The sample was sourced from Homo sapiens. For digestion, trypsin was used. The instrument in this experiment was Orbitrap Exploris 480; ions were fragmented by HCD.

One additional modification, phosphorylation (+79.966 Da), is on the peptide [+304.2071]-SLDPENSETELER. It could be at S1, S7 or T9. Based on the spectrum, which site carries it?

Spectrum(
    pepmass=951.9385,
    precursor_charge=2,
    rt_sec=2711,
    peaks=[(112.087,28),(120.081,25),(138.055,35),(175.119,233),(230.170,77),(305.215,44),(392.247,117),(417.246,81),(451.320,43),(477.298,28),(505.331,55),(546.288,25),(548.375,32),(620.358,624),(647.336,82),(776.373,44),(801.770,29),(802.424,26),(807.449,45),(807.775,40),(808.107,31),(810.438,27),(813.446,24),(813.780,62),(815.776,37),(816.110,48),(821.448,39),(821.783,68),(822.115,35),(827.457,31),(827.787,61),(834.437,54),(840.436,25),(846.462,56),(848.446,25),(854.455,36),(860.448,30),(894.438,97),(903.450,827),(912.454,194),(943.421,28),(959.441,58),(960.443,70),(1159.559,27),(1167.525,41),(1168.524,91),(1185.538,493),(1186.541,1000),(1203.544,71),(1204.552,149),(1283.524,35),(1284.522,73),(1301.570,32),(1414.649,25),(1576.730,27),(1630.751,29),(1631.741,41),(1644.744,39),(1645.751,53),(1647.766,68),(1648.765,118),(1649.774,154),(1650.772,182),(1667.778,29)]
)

The location is S7: [+304.2071]-SLDPENS[+79.9663]ETELER. y5 at 647.336 and y6 at 776.373 will fit S7 but will not fit T9. Localization to S7 is in line with b1 at 392.247, b2 at 505.331 and b3 at 620.358; localization to S1 is not.

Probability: 99%
Peak labels:
175.119,y1
417.246,y3
546.288,y4
647.336,y5
776.373,y6
1283.524,y10
392.247,b1
505.331,b2
620.358,b3
959.441,y8-H3PO4
1185.538,y10-H3PO4
943.421,precursor-NH3(2+)
112.087,imm. R-NH3
305.215,tag ion
960.443,y8-H3PO4+i